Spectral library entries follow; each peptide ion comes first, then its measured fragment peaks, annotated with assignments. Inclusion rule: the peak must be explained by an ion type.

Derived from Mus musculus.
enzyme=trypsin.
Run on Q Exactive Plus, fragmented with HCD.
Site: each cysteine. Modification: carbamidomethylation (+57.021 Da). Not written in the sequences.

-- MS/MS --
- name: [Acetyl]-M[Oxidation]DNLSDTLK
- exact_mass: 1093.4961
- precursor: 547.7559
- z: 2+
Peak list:
86.097/100% (immonium L/I)
190.053/83% (b1)
129.102/69% (y1-H2O)
84.081/41% (immonium K-NH3)
147.112/35% (y1)
905.455/31% (y8)
563.303/25% (y5)
130.086/21% (y1-NH3)
676.385/13% (y6)
361.244/12% (y3)
888.427/12% (y8-NH3)
162.058/12% (a1)
260.196/11% (y2)
790.433/10% (y7)
476.269/9% (y4)
104.053/8% (immonium M)
515.755/6% (parent-CH4SO^2+)
88.040/6% (immonium D)
355.124/5% (b3-CH4SO)
87.056/4% (immonium N)
Estimated confidence: near certain, 99%

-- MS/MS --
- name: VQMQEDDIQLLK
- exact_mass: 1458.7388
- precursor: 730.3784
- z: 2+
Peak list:
228.134/100% (b2)
1232.618/57% (y10)
129.102/46% (y1-H2O)
147.113/39% (y1)
211.107/36% (b2-NH3)
501.339/20% (y4)
101.071/19% (immonium Q)
844.478/19% (y7)
1101.579/18% (y9)
130.086/18% (y1-NH3)
102.055/16% (immonium E)
357.175/16% (internal DIQ)
260.196/15% (y2)
614.422/14% (y5)
104.053/14% (immonium M)
373.280/13% (y3)
200.139/11% (a2)
671.840/9% (y11-H2O^2+)
Estimated confidence: near certain, 99%

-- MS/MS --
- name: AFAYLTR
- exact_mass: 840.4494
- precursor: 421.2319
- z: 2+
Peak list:
120.081/100% (immonium F)
191.117/83% (a2)
623.349/71% (y5)
86.097/44% (immonium L/I)
219.112/33% (b2)
552.312/32% (y4)
175.118/21% (y1)
389.249/16% (y3)
136.075/15% (immonium Y)
259.139/8% (y2-NH3)
276.166/6% (y2)
235.107/6% (internal AY)
207.112/6% (internal AY-CO)
290.148/5% (b3)
158.092/5% (y1-NH3)
372.224/4% (y3-NH3)
215.138/3% (internal LT)
74.060/3% (immonium T)
770.421/3% (y6)
112.087/3% (immonium R-NH3)
348.189/2% (internal AYL)
187.143/2% (internal LT-CO)
249.160/2% (internal YL-CO)
606.327/2% (y5-NH3)
277.154/1% (internal YL)
Estimated confidence: near certain, 99%